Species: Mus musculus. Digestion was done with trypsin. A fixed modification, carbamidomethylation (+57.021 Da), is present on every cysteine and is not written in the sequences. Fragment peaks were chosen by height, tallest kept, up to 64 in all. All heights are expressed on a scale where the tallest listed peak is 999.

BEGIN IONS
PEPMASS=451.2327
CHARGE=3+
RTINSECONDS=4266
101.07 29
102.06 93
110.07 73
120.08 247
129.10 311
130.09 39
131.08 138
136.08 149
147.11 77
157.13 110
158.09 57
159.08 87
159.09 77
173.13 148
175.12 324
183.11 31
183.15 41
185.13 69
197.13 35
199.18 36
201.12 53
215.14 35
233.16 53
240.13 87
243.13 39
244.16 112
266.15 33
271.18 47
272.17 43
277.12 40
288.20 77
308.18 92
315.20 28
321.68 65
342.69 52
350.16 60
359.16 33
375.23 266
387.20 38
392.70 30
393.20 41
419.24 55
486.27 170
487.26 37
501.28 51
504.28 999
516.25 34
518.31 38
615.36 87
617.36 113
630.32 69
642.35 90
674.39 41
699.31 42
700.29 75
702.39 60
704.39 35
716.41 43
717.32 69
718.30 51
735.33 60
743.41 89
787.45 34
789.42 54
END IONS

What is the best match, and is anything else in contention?
EKFENSIESLR [almost certain]

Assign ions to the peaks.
{"175.12": "y1", "288.20": "y2", "375.23": "y3", "504.28": "y4", "617.36": "y5", "704.39": "y6", "735.33": "b6", "158.09": "y1-NH3", "271.18": "y2-NH3", "486.27": "y4-H2O", "240.13": "b2-H2O", "387.20": "b3-H2O", "516.25": "b4-H2O", "717.32": "b6-H2O", "718.30": "b6-NH3", "359.16": "b6-H2O++", "102.06": "a1", "173.13": "int(SI-CO)", "183.11": "int(SI-H2O)", "201.12": "int(SI)", "215.14": "int(IE-CO)", "243.13": "int(IE)", "277.12": "int(FE)", "120.08": "F immonium"}

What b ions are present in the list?
b6.

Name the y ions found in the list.
y1, y2, y3, y4, y5 and y6.

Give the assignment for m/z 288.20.
The peak at m/z 288.20 is assigned to y2, which represents the last 2 residues (LR), charge 1+.